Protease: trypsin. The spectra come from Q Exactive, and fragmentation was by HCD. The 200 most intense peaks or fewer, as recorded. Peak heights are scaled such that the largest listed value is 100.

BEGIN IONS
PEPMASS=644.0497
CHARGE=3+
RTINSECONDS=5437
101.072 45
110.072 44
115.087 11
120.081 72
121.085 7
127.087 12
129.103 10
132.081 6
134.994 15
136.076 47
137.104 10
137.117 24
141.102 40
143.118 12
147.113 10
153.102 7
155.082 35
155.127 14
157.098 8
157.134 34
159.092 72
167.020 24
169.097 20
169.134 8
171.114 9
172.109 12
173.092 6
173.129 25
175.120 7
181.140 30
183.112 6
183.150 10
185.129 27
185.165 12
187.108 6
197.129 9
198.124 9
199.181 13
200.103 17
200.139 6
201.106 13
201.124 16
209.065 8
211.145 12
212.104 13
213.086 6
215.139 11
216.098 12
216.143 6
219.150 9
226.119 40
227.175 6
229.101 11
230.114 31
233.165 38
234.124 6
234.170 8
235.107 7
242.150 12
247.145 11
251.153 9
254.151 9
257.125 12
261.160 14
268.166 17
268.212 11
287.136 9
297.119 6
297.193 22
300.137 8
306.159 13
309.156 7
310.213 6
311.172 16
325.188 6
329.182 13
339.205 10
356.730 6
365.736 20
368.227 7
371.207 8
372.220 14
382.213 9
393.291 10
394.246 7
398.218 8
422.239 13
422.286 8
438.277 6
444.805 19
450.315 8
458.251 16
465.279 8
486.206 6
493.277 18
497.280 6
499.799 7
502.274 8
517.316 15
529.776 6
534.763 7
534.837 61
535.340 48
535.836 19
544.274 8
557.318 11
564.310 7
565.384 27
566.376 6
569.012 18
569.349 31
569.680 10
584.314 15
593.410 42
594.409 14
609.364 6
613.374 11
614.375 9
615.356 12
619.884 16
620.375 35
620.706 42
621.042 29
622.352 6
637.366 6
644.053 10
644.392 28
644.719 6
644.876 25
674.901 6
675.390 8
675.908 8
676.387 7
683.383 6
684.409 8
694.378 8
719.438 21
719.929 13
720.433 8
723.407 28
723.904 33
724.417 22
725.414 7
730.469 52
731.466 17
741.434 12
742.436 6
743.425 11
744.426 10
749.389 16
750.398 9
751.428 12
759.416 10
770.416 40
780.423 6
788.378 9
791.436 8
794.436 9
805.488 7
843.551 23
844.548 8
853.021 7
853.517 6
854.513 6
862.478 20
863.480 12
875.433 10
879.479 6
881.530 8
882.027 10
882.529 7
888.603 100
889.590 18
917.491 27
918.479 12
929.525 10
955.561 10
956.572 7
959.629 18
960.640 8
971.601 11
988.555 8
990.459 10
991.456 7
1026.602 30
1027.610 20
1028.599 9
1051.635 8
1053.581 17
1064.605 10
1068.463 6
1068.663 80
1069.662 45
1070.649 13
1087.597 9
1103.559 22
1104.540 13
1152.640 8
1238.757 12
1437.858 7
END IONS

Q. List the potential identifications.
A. APGPGLAQGLPQLHSLVLR[Label:13C(6)]
Certainty: 99%

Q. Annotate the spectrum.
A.
181.140,y1
393.291,y3
593.410,y5
730.469,y6
365.736,y6 2+
843.551,y7
422.286,y7 2+
971.601,y8
1068.663,y9
534.837,y9 2+
1238.757,y11
619.884,y11 2+
1437.858,y13
719.438,y13 2+
853.021,y16 2+
569.012,y16 3+
881.530,y17 2+
620.375,y18 3+
169.097,b2
226.119,b3
493.277,b6
564.310,b7
749.389,b9
862.478,b10
1087.597,b12
356.730,y6-H2O 2+
1051.635,y9-NH3
674.901,y12-H2O 2+
141.102,a2
198.124,a3
465.279,a6
644.053,p 3+
212.104,internal GPG
242.150,internal GLA
257.125,internal AQG
268.166,internal PGL
309.156,internal PGPG
325.188,internal GPGL
339.205,internal LPQ
422.239,internal PGPGL
101.072,imm. Q
110.072,imm. H
535.340,y9 2+ isotope
535.836,y9 2+ 2nd isotope
569.349,y16 3+ isotope
569.680,y16 3+ 2nd isotope
594.409,y5 isotope
620.706,y18 3+ isotope
621.042,y18 3+ 2nd isotope
731.466,y6 isotope
750.398,b9 isotope
844.548,y7 isotope
853.517,y16 2+ isotope
863.480,b10 isotope
882.027,y17 2+ isotope
882.529,y17 2+ 2nd isotope
1069.662,y9 isotope